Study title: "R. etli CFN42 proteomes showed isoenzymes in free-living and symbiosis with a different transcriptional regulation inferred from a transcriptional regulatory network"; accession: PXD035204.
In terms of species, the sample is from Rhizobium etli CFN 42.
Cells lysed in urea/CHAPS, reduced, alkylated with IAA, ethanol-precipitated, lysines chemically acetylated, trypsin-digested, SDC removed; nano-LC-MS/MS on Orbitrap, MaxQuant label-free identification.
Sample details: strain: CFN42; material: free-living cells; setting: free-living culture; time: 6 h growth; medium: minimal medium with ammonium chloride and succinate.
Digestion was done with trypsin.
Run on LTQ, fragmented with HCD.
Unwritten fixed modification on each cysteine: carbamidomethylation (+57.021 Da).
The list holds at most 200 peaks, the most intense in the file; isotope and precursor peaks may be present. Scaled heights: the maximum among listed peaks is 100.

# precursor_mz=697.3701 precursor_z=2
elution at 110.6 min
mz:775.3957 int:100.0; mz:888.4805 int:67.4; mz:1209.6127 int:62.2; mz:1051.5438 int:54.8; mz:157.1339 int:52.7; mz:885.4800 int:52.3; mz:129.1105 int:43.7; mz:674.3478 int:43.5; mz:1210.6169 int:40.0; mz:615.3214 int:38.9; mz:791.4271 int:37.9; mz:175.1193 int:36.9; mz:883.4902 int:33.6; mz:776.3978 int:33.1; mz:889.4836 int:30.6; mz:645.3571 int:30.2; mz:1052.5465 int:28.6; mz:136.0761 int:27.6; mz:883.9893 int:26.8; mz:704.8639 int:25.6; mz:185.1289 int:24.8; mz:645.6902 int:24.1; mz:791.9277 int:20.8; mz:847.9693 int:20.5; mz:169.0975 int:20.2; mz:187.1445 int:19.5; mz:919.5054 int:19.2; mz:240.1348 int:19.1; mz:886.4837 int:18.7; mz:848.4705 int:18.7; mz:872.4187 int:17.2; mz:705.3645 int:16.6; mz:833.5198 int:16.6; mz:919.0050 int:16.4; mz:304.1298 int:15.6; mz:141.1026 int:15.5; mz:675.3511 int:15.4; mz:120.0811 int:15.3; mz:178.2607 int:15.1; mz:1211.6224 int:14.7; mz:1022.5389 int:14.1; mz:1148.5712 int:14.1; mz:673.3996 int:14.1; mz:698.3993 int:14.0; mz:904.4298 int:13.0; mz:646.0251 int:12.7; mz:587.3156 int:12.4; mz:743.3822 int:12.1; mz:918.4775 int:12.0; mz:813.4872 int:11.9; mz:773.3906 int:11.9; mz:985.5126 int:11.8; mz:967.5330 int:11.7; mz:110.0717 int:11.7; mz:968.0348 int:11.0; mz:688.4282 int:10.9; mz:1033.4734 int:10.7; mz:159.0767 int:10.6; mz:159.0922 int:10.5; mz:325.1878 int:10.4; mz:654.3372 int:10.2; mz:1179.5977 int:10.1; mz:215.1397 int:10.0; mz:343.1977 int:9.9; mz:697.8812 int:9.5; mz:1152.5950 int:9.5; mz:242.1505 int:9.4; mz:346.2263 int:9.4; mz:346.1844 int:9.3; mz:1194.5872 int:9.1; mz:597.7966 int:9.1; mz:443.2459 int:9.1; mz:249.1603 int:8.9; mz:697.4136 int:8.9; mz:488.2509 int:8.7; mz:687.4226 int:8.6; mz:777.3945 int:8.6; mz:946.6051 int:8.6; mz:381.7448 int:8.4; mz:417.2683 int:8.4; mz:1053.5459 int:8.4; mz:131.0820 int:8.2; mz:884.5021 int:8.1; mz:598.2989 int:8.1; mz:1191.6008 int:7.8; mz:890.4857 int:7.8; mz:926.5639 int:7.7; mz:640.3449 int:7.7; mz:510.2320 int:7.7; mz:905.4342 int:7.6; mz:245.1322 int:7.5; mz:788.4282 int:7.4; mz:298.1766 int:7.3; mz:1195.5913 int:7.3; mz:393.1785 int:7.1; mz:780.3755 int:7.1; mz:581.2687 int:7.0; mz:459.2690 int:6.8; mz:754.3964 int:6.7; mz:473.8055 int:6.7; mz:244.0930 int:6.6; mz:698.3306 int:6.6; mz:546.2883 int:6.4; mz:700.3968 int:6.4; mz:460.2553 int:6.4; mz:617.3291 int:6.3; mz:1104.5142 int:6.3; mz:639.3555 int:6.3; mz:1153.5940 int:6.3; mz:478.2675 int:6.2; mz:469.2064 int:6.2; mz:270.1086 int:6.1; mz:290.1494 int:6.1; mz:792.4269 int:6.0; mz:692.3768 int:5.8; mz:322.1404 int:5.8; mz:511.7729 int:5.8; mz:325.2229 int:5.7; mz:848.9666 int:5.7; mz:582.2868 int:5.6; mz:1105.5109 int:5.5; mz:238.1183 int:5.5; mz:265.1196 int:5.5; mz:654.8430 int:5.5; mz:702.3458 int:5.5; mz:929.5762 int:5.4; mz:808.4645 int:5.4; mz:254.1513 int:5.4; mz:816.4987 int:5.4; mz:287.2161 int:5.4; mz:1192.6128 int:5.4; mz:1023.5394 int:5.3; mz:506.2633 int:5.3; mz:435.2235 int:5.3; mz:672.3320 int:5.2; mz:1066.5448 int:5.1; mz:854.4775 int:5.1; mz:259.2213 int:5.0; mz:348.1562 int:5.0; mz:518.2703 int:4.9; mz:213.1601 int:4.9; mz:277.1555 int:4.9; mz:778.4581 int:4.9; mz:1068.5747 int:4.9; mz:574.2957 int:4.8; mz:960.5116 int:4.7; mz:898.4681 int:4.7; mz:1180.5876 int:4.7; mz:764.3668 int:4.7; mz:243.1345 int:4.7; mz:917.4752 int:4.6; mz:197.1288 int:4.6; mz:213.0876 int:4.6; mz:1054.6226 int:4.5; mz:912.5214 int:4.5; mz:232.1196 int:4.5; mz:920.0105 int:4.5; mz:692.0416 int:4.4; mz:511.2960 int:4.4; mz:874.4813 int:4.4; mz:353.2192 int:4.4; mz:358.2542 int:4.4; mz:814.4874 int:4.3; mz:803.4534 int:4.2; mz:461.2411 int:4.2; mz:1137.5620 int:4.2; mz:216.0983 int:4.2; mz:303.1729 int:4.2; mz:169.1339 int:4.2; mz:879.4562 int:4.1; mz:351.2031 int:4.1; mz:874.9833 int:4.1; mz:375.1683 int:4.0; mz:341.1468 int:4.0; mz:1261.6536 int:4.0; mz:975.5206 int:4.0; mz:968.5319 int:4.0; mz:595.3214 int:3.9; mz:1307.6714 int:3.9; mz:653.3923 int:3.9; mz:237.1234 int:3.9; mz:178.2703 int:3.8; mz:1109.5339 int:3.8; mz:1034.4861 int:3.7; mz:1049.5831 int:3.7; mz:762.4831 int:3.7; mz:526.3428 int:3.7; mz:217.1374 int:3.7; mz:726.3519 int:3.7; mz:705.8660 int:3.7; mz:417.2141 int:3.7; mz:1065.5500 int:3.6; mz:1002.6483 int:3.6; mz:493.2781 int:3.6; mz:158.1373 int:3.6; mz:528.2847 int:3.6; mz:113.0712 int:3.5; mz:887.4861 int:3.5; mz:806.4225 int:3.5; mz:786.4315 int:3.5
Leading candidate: AIGTYITGAELER
Probability: 99%
Also possible: none in contention
Modifications: none; Elemental formula: C61H100N16O21; Precursor mass error: +0.5 ppm; Source protein: Tryptophan 2-monooxygenase (RHE_PE00403, Q2K143); Location: 150-162; Organism: Rhizobium etli; Order not shown by the fragments: A1-I2, E10-E12
Annotated peaks:
| m/z | ion |
|---|---|
| 175.1193 | y1 |
| 546.2883 | y4 |
| 617.3291 | y5 |
| 674.3478 | y6 |
| 775.3957 | y7 |
| 888.4805 | y8 |
| 1051.5438 | y9 |
| 1152.5950 | y10 |
| 1209.6127 | y11 |
| 185.1289 | b2 |
| 242.1505 | b3 |
| 343.1977 | b4 |
| 506.2633 | b5 |
| 1191.6008 | y11-H2O |
| 325.1878 | b4-H2O |
| 488.2509 | b5-H2O |
| 157.1339 | a2 |
| 478.2675 | a5 |
| 304.1298 | internal GTY-H2O |
| 322.1404 | internal GTY |
| 435.2235 | internal IGTY |
| 136.0761 | Imm-Y |
| 158.1373 | a2 isotope |
| 675.3511 | y6 isotope |
| 776.3978 | y7 isotope |
| 777.3945 | y7 2nd isotope |
| 889.4836 | y8 isotope |
| 890.4857 | y8 2nd isotope |
| 1052.5465 | y9 isotope |
| 1053.5459 | y9 2nd isotope |
| 1153.5940 | y10 isotope |
| 1192.6128 | y11-H2O isotope |
| 1210.6169 | y11 isotope |
| 1211.6224 | y11 2nd isotope |